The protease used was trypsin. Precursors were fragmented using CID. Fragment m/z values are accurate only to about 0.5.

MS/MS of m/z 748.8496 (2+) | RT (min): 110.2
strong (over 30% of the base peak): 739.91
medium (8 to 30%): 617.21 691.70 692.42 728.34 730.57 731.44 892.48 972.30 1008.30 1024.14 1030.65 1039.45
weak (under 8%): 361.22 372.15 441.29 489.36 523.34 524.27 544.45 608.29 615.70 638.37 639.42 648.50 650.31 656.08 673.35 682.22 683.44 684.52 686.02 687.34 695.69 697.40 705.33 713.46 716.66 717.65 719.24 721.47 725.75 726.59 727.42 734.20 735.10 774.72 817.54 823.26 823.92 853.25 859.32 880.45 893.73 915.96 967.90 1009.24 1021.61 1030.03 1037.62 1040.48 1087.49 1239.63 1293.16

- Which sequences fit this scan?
  1. QEAEFFQQQWR [high]

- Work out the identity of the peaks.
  [(361.22, "y2"), (489.36, "y3"), (617.21, "y4"), (728.34, "y5-NH3"), (734.20, "b6-H2O"), (739.91, "precursor-H2O(2+)"), (880.45, "b7"), (892.48, "y6"), (1008.30, "b8"), (1009.24, "b8+i"), (1039.45, "y7"), (1040.48, "y7+i"), (1239.63, "y9")]

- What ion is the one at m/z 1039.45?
  The ion y7 accounts for m/z 1039.45: the last 7 residues (FFQQQWR), charge 1+.

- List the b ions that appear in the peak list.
  b7 and b8.